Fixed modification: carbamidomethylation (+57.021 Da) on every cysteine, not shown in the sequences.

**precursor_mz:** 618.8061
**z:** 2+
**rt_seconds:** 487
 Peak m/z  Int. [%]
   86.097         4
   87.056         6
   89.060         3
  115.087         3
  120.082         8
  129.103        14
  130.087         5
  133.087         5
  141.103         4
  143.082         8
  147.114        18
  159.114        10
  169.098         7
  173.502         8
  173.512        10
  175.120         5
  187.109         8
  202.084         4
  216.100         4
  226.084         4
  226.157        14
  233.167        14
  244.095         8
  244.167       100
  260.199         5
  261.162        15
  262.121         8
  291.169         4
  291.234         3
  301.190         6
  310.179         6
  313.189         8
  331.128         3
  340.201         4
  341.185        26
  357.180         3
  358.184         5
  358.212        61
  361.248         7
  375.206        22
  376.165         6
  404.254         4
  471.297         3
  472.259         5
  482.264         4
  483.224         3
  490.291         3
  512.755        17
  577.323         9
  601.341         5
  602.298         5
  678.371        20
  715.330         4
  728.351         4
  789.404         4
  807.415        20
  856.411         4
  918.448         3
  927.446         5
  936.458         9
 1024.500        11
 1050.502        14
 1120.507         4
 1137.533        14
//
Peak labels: y1 +K 147.114, y2 +I 260.199, y3 +T 361.248, y4 +E 490.291, y5 +S 577.323, y6 +T 678.371, y7 +E 807.415, y8 +E 936.458, y9 +N 1050.502, y10 +S 1137.533, b2 +VS 187.109, y1-H2O 129.103, y1-NH3 130.087, y7-H2O 789.404, y8-H2O 918.448, y10-NH3 1120.507, b2-H2O 169.098, a2 159.114, internal SNE 331.128, imm. L/I 86.097, imm. N 87.056
Candidate: VSNEETSETIK
Reliability: very high
Formula: C50H85N13O23
Calculated monoisotopic mass: 1235.5881 Da
Share of listed intensity explained: 29%
Bonds covered: 10 of 10
Protein: Threonine synthase (THR4, P16120)
Order not shown by the fragments: none

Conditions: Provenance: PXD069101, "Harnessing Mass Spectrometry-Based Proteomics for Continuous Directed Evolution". The sample analysed here came from Saccharomyces cerevisiae. Sample details: method: nano C18 LC, Orbitrap Fusion DDA, label-free. Proteolysis was carried out with trypsin. Fragmentation was carried out by HCD.